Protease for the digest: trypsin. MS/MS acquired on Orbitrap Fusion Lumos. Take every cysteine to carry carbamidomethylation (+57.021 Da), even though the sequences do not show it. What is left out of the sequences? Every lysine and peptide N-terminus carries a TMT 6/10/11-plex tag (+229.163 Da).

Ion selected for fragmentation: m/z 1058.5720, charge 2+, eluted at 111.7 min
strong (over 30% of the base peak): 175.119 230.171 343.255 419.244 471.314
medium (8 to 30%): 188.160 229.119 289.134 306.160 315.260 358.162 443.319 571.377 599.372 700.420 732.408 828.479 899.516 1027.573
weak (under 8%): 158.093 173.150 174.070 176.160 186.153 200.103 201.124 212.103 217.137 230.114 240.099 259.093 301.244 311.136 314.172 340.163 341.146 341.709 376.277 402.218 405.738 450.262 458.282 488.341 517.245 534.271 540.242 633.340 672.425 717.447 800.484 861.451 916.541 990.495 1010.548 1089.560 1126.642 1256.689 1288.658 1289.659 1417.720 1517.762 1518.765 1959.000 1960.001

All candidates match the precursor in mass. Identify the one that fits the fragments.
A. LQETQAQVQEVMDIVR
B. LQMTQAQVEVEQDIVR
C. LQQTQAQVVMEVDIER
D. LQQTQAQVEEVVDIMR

Best fit: D

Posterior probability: 99%
Marked peaks:
* 175.119 = y1
* 306.160 = y2
* 419.244 = y3
* 534.271 = y4
* 633.340 = y5
* 732.408 = y6
* 861.451 = y7
* 990.495 = y8
* 1089.560 = y9
* 1288.658 = y11
* 1517.762 = y13
* 343.255 = b1
* 471.314 = b2
* 599.372 = b3
* 700.420 = b4
* 828.479 = b5
* 899.516 = b6
* 1027.573 = b7
* 1126.642 = b8
* 158.093 = y1-NH3
* 289.134 = y2-NH3
* 402.218 = y3-NH3
* 517.245 = y4-NH3
* 1010.548 = b7-NH3
* 315.260 = a1
* 443.319 = a2
* 571.377 = a3
* 672.425 = a4
* 800.484 = a5
* 200.103 = internal QA
* 201.124 = internal VE-CO
* 212.103 = internal QT-H2O
* 229.119 = internal VE
* 230.114 = internal QT
* 259.093 = internal EE
* 314.172 = internal VVD
* 358.162 = internal VEE
* 230.171 = cleaved tag
* 1289.659 = y11 13C
* 1518.765 = y13 13C